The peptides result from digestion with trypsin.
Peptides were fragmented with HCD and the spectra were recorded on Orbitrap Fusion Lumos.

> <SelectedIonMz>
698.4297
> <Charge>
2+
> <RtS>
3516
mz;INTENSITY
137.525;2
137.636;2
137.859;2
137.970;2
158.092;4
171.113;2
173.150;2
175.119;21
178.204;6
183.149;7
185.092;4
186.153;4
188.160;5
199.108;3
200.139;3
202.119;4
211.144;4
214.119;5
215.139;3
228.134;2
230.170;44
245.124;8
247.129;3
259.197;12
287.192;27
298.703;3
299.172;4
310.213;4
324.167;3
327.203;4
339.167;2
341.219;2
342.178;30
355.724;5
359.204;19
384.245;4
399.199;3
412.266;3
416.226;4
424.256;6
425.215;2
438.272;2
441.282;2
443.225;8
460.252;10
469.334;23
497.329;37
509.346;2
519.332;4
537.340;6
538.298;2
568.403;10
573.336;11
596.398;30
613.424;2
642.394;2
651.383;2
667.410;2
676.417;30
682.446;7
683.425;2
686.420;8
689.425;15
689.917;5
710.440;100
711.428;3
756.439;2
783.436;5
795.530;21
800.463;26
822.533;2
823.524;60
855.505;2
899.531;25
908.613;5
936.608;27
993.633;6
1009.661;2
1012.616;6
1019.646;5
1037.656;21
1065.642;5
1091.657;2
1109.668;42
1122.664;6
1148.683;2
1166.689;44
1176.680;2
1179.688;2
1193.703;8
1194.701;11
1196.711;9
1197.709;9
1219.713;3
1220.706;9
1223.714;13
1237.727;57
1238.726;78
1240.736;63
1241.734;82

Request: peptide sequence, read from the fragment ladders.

Since the precursor at m/z 698.4297 has charge 2+, its neutral mass is 1394.845 Da.

y series, read from the C-terminus, starting from water plus a proton (19.018):
y1 175.119: +156.101 = R
y3 359.204: +184.085 = perhaps P + S (order unknown)
y4 460.252: +101.048 = T
y5 573.336: +113.084 = L/I
y6 686.420: +113.084 = L/I
y7 800.463: +114.043 = N
y8 899.531: +99.068 = V
y9 1012.616: +113.085 = L/I
y10 1109.668: +97.052 = P
The whole peptide (MH+) lies 286.18 above the last y ion, matching G with the terminal +229.16

b-ion ladder, read starting at the N-terminus, from a single proton (1.007):
b1 287.192: +286.185 = G with the terminal +229.16
b2 384.245: +97.053 = P
b3 497.329: +113.084 = L/I
b4 596.398: +99.069 = V
b5 710.440: +114.042 = N
b6 823.524: +113.084 = L/I
b7 936.608: +113.084 = L/I
b8 1037.656: +101.048 = T
Step from the last b ion to MH+ less water: 340.19 = an unresolved gap

These singly charged ions give only part of the sequence: [+229.1629]-GPLVNLLT{184.085}R. Each L may be isoleucine.

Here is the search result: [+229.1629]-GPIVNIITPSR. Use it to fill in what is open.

The gap of 184.085 is PS, calculated 184.085.
Whole peptide: calculated 1394.845 Da, measured 1394.845.

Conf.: very high, 99%
Identified fragments:
- 158.09: y1-NH3
- 171.11: internal TP-CO
- 175.12: y1
- 183.15: internal PI-CO
- 185.09: internal PS
- 199.11: internal TP
- 200.14: internal NI-CO
- 211.14: internal PI
- 214.12: internal VN
- 215.14: internal IT
- 228.13: internal NI
- 230.17: intact tag
- 245.12: y2-NH3
- 259.20: a1
- 287.19: b1
- 310.21: internal PIV
- 327.20: internal IVN
- 341.22: internal NII
- 342.18: y3-NH3
- 359.20: y3
- 384.25: b2
- 424.26: internal PIVN
- 443.23: y4-NH3
- 460.25: y4
- 469.33: a3
- 497.33: b3
- 537.34: internal PIVNI
- 568.40: a4
- 573.34: y5
- 596.40: b4
- 682.45: a5
- 686.42: y6
- 689.43: precursor-H2O^2
- 689.92: precursor-NH3^2
- 710.44: b5
- 783.44: y7-NH3
- 795.53: a6
- 800.46: y7
- 823.52: b6
- 899.53: y8
- 908.61: a7
- 936.61: b7
- 1009.66: a8
- 1012.62: y9
- 1019.65: b8-H2O
- 1037.66: b8
- 1091.66: y10-H2O
- 1109.67: y10